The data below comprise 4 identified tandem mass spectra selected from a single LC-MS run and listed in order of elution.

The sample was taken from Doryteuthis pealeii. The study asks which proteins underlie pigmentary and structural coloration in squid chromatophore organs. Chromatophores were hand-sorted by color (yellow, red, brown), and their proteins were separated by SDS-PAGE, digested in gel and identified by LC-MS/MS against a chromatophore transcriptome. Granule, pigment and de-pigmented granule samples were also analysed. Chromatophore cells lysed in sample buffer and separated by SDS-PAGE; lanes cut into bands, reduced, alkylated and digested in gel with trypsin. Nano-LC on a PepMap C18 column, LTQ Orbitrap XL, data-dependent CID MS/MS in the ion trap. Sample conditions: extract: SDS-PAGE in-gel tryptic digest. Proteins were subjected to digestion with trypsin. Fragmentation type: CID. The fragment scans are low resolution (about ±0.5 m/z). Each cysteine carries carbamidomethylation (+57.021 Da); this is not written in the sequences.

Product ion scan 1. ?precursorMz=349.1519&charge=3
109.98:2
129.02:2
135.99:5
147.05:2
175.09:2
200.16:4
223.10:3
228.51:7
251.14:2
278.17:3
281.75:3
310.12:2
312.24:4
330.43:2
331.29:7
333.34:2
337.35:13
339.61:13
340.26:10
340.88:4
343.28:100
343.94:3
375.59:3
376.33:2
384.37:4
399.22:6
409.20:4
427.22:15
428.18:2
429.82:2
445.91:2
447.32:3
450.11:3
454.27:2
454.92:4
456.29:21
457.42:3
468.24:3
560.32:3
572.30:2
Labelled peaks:
- y3 +SHR, 399.22
- y4 +G, 456.29
- y8 2+, 454.92
- b3 +HSD, 340.26
- b4 +S, 427.22
- b4-H2O, 409.20
- precursor-H2O 3+, 343.28
- b4 isotope, 428.18
- y4 isotope, 457.42
Call: HSDSYGSHR 0.99
Precursor error: -3.3 ppm
Backbone bonds with an ion: 5 of 8
Neutral mass: 1044.434 Da
Order not fixed by the main ion series: S2-D3, S7-R9

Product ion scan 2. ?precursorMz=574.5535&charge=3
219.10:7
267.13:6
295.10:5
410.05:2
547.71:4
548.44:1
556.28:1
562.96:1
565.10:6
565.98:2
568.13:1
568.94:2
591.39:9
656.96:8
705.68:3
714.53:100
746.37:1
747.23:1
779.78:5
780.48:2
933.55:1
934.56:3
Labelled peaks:
- y9 2+, 547.71
- y10 2+ +S, 591.39
- y11 2+ +M, 656.96
- y12 2+ +D, 714.53
- y13 2+ +M, 779.78
- b2 +YM, 295.10
- b3 +D, 410.05
- a2, 267.13
- precursor-H2O 3+, 568.94
Call: YMDMSGYQMDMHGR 0.90
Precursor error: -4.6 ppm
Backbone bonds with an ion: 5 of 13
Neutral mass: 1720.639 Da
Order not fixed by the main ion series: G6-R14

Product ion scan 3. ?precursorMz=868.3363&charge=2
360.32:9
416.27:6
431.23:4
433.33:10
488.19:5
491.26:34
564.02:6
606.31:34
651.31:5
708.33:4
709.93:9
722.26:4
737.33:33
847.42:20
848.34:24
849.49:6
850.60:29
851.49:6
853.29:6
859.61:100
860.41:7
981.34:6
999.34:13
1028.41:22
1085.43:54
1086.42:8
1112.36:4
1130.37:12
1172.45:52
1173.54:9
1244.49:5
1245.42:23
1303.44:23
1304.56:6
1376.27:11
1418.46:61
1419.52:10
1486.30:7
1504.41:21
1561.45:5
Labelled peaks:
- y3 +QGR, 360.32
- y4 +M, 491.26
- y5 +D, 606.31
- y6 +M, 737.33
- y8 +YQ, 1028.41
- y9 +G, 1085.43
- y10 +S, 1172.45
- y11 +M, 1303.44
- y12 +D, 1418.46
- y12 2+, 709.93
- b5, 651.31
- b6 +G, 708.33
- b8 +YQ, 999.34
- b9 +M, 1130.37
- b10 +D, 1245.42
- b11 +M, 1376.27
- b12 +Q, 1504.41
- b13 +G, 1561.45
- y7-H2O, 847.42
- y7-NH3, 848.34
- b7-H2O, 853.29
- b8-H2O, 981.34
- b9-H2O, 1112.36
- y7 2+ or b3, 433.33
- precursor-H2O 2+, 859.61
- y7-NH3 isotope, 849.49
- y9 isotope, 1086.42
- y10 isotope, 1173.54
- y11 isotope, 1304.56
- y12 isotope, 1419.52
Call: WMDMSGYQMDMQGR 0.99
Precursor error: -2.4 ppm
Backbone bonds with an ion: 11 of 13
Neutral mass: 1734.658 Da
Order not fixed by the main ion series: W1-M2, Y7-Q8

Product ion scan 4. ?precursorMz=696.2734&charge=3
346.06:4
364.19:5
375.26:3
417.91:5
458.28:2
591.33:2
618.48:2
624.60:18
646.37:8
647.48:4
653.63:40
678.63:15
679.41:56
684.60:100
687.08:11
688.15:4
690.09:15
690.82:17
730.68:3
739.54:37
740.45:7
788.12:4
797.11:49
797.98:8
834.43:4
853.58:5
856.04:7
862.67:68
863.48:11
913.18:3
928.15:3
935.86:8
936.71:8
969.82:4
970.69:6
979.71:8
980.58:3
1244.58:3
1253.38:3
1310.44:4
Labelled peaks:
- y4, 458.28
- y6 +GM, 646.37
- y8 +GM, 834.43
- y8 2+, 417.91
- y12 2+, 690.82
- y13 2+ +P, 739.54
- y14 2+ +D, 797.11
- y15 2+ +M, 862.67
- y16 2+ +F, 935.86
- y16 3+, 624.60
- y17 2+ +S, 979.71
- y17 3+, 653.63
- b3 +(ac)-SSF, 364.19
- b10, 1253.38
- b11 +G, 1310.44
- y6 isotope, 647.48
Call: (ac)-SSFMDPMHYDGMGMSHSK 0.99
Precursor error: -3.3 ppm
Backbone bonds with an ion: 10 of 17
Neutral mass: 2085.798 Da
Order not fixed by the main ion series: M7-D10, G13-M14, S15-K18